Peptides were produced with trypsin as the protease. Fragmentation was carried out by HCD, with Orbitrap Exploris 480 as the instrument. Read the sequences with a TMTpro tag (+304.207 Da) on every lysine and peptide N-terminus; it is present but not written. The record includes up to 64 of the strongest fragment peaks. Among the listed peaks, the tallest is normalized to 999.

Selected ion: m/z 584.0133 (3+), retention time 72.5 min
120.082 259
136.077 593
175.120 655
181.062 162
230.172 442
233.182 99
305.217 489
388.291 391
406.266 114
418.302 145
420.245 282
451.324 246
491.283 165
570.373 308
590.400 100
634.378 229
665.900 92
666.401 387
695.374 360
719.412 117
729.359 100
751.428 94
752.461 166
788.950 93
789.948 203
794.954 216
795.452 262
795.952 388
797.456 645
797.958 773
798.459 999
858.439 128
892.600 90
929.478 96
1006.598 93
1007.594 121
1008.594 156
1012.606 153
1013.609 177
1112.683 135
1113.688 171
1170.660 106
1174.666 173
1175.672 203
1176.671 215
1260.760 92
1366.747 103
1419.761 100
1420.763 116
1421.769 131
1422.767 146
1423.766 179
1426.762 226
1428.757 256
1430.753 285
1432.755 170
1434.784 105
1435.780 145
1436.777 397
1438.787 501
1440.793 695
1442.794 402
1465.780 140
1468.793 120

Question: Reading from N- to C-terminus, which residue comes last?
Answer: Arginine, R.

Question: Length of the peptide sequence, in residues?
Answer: The peptide is 10 residues long.

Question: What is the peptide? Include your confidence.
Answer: DAFGYATLKR [near certain, 99%]

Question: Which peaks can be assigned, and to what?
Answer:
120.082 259 immonium F
136.077 593 immonium Y
175.120 655 y1
181.062 162 unassigned
230.172 442 unassigned
233.182 99 unassigned
305.217 489 cleaved tag
388.291 391 unassigned
406.266 114 unassigned
418.302 145 unassigned
420.245 282 b1
451.324 246 unassigned
491.283 165 b2
570.373 308 unassigned
590.400 100 y2-NH3
634.378 229 unassigned
665.900 92 y9++
666.401 387 unassigned
695.374 360 b4
719.412 117 unassigned
729.359 100 unassigned
751.428 94 unassigned
752.461 166 unassigned
788.950 93 unassigned
789.948 203 unassigned
794.954 216 unassigned
795.452 262 unassigned
795.952 388 unassigned
797.456 645 unassigned
797.958 773 unassigned
798.459 999 unassigned
858.439 128 b5
892.600 90 y5
929.478 96 b6
1006.598 93 unassigned
1007.594 121 unassigned
1008.594 156 unassigned
1012.606 153 unassigned
1013.609 177 unassigned
1112.683 135 y7
1113.688 171 y7 isotope
1170.660 106 unassigned
1174.666 173 unassigned
1175.672 203 unassigned
1176.671 215 unassigned
1260.760 92 unassigned
1366.747 103 unassigned
1419.761 100 unassigned
1420.763 116 unassigned
1421.769 131 unassigned
1422.767 146 unassigned
1423.766 179 unassigned
1426.762 226 unassigned
1428.757 256 unassigned
1430.753 285 unassigned
1432.755 170 unassigned
1434.784 105 unassigned
1435.780 145 unassigned
1436.777 397 unassigned
1438.787 501 unassigned
1440.793 695 unassigned
1442.794 402 unassigned
1465.780 140 unassigned
1468.793 120 unassigned